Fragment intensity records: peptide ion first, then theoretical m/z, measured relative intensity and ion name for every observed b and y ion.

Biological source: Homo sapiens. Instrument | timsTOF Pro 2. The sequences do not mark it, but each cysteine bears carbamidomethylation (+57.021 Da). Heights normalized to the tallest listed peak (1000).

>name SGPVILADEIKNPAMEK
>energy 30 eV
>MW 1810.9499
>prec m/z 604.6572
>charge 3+
341.182 : 258 = b4,
407.196 : 124 = y3,
465.758 : 467 = y8^2+,
530.279 : 516 = y9^2+,
567.350 : 378 = b6,
575.286 : 413 = y5,
587.792 : 569 = y10^2+,
623.311 : 613 = y11^2+,
638.387 : 84 = b7,
679.853 : 1000 = y12^2+,
736.395 : 844 = y13^2+,
785.929 : 551 = y14^2+,
817.424 : 307 = y7,
833.429 : 320 = b16^2+,
834.455 : 462 = y15^2+,
882.457 : 231 = b9,
930.508 : 333 = y8

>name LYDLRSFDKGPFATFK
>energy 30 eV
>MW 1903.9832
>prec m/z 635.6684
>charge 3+
277.155 : 801 = b2,
294.181 : 625 = y2,
355.697 : 972 = y6^2+,
384.208 : 756 = y7^2+,
392.182 : 812 = b3,
395.229 : 557 = y3,
448.237 : 568 = b7^2+,
448.255 : 784 = y8^2+,
466.266 : 420 = y4,
505.266 : 489 = b4,
505.751 : 517 = b8^2+,
505.769 : 585 = y9^2+,
569.798 : 778 = b9^2+,
598.309 : 540 = b10^2+,
613.334 : 358 = y5,
700.870 : 557 = y12^2+,
710.387 : 585 = y6,
720.370 : 403 = b12^2+,
757.412 : 716 = y13^2+,
767.409 : 585 = y7,
806.412 : 568 = b14^2+,
814.925 : 886 = y14^2+,
879.946 : 528 = b15^2+,
895.467 : 574 = b7,
895.504 : 256 = y8,
896.457 : 1000 = y15^2+,
1010.494 : 477 = b8,
1010.531 : 267 = y9,
1138.589 : 483 = b9,
1195.611 : 506 = b10

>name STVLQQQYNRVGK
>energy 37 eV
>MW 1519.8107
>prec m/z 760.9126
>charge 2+
288.155 : 906 = b3,
303.203 : 703 = y3,
459.304 : 234 = y4,
529.298 : 789 = b5,
573.347 : 805 = y5,
657.357 : 461 = b6,
736.410 : 602 = y6,
785.415 : 414 = b7,
864.469 : 734 = y7,
948.479 : 758 = b8,
992.527 : 727 = y8,
1120.586 : 1000 = y9,
1218.623 : 617 = b10,
1233.670 : 734 = y10,
1317.691 : 414 = b11,
1332.738 : 328 = y11,
1374.712 : 445 = b12

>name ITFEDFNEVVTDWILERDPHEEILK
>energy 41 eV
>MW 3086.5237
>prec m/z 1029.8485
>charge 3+
362.207 : 593 = b3,
491.250 : 360 = b4,
606.277 : 1000 = b5,
746.412 : 802 = y12^2+,
753.345 : 366 = b6,
768.425 : 360 = y6,
839.452 : 419 = y13^2+,
865.478 : 459 = y7,
867.388 : 355 = b7,
896.965 : 744 = y14^2+,
996.431 : 81 = b8,
997.023 : 750 = y16^2+,
1046.557 : 506 = y17^2+,
1095.499 : 465 = b9,
1111.079 : 541 = y18^2+,
1112.034 : 448 = b18^2+,
1168.100 : 366 = y19^2+,
1241.634 : 523 = y20^2+,
1293.611 : 331 = b21^2+,
1295.615 : 267 = b11,
1299.148 : 500 = y21^2+,
1363.669 : 279 = y22^2+,
1437.203 : 401 = y23^2+,
1471.216 : 424 = b24^2+,
1487.727 : 401 = y24^2+